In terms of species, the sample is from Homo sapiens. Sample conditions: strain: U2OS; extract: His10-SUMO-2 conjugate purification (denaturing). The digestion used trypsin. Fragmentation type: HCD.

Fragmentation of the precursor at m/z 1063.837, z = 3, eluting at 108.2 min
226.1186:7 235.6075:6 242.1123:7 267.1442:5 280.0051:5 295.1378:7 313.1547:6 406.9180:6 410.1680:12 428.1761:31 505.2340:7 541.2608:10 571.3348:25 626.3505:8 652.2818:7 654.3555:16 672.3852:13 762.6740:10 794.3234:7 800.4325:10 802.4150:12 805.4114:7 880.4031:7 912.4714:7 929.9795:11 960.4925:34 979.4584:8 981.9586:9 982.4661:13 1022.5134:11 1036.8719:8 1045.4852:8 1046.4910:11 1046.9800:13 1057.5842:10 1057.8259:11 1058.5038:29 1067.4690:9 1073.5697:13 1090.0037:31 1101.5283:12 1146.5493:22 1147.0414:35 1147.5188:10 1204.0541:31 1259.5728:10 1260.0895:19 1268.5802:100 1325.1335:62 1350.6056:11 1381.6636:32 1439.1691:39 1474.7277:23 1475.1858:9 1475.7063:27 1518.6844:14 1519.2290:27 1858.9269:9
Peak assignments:
242.11,b3
295.14,b4-18
313.15,b4
410.17,b5-18
428.18,b5
541.26,b6
571.33,y4
626.35,a7
654.36,b7
672.39,y5
800.43,y6
880.40,b16^2
981.96,y16^2
982.47,y16^2+i
1046.49,y17^2
1057.58,y9
1057.83,precursor-18^3
1090.00,y18^2
1146.55,y19^2
1147.04,y19^2+i
1204.05,y20^2
1259.57,b23^2
1260.09,y21-17^2
1268.58,y21^2
1325.13,y22^2
1381.66,y23^2
1439.17,y24^2
Potential peptides:
  GPSADLLEDLSESREC[+57.0215]VNC[+57.0215]GSIQTPLWR (prob. 0.99)
Chemical formula: C133H213N39O48S2
Explained intensity: 61%
Bond coverage: 15 of 27
From protein: Transcription factor GATA-6 (GATA6, Q92908)
Protein positions: 375-402
Taxon: Homo sapiens
Observed mass: 3188.489 Da
Order not shown by the fragments: G1-S3, S13-C16, V17-C19, G20-I22, P25-R28